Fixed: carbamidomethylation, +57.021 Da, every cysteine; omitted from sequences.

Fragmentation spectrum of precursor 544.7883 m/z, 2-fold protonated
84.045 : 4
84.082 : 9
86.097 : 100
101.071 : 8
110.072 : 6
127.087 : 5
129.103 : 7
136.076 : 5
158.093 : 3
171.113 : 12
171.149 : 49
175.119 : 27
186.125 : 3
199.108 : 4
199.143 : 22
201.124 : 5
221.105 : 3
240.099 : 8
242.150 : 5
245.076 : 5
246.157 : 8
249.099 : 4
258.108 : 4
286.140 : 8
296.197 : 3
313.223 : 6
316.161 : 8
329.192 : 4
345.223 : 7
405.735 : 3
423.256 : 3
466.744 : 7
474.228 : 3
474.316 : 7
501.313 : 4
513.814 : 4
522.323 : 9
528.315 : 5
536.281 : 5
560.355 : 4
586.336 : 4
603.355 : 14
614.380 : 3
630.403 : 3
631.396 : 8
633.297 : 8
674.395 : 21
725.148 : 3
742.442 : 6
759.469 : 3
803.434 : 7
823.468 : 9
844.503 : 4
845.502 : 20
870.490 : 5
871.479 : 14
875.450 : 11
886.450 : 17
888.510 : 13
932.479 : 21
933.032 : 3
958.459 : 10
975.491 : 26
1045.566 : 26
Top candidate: IGDEASK(carb)VAR (confidence 0.90)
Elemental formula: C44H77N15O17; Share of listed intensity explained: 40%; Bond coverage: 8 of 9; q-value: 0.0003; Neutral mass: 1087.562 Da; Order taken from the database: S6-K7
Fragment matches: 175.119 = y1, 246.157 = y2, 345.223 = y3, 603.355 = y5, 674.395 = y6, 803.434 = y7, 975.491 = y9, 171.113 = b2, 286.140 = b3, 158.093 = y1-NH3, 586.336 = y5-NH3, 329.192 = y6-NH3²⁺, 958.459 = y9-NH3, 536.281 = precursor-NH3²⁺, 84.045 = Imm-E-H2O, 86.097 = Imm-L/I

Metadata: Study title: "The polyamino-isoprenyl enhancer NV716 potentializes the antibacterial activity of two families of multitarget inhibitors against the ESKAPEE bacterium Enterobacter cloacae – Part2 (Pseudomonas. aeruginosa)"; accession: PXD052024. Organism of origin: Pseudomonas aeruginosa BWHPSA046. Experimental condition: strain: PAO1; material: total cell lysate; extract: streptavidin enrichment of desthiobiotin-clicked proteins. The digesting enzyme was trypsin. Data were collected on Q Exactive Plus. These are deconvoluted peaks, so an ion of higher charge, the precursor included, can appear at its 1+ m/z.